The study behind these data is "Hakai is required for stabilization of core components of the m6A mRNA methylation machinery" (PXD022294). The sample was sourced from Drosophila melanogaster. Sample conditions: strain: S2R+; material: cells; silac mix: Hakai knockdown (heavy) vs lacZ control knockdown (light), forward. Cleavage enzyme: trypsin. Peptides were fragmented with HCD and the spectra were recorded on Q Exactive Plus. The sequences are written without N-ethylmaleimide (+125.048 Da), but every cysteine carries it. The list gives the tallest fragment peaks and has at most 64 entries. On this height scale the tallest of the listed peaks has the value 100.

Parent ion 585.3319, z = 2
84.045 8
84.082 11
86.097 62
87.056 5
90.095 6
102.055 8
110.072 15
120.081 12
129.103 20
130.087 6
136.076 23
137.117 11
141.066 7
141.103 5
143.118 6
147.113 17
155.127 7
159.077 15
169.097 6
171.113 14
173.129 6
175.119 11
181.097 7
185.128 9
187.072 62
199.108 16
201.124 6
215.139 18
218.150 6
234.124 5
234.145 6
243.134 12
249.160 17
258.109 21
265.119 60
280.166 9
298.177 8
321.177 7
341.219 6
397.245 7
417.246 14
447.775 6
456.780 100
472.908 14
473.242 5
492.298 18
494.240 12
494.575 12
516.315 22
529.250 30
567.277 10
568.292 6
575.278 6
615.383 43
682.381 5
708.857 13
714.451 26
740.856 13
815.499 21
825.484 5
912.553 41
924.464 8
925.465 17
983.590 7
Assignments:
- y1, 147.11
- y2, 218.15
- y4, 417.25
- y5, 516.32
- y6, 615.38
- y7, 714.45
- y8, 815.50
- y9, 912.55
- y9²⁺, 456.78
- y10, 983.59
- y10²⁺, 492.30
- b2, 187.07
- b3, 258.11
- y1-H2O, 129.10
- y1-NH3, 130.09
- y2-NH3, 201.12
- y9-H2O²⁺, 447.78
- a2, 159.08
- AP-CO internal, 141.10
- VA-CO internal, 143.12
- AP internal, 169.10
- VA internal, 171.11
- PT-H2O internal, 181.10
- PT internal, 199.11
- PTV-H2O internal, 280.17
- PTV internal, 298.18
- PTVV internal, 397.25
- imm(E-H2O), 84.05
- imm(K-NH3), 84.08
- imm(E), 102.06
Best hit: GEAPTVVVAQAK
Confidence: 99%
Not ruled out: -
Modifications: none
Chemical formula: C51H88N14O17
Matched intensity: 55%
Backbone bonds with an ion: 9 of 11
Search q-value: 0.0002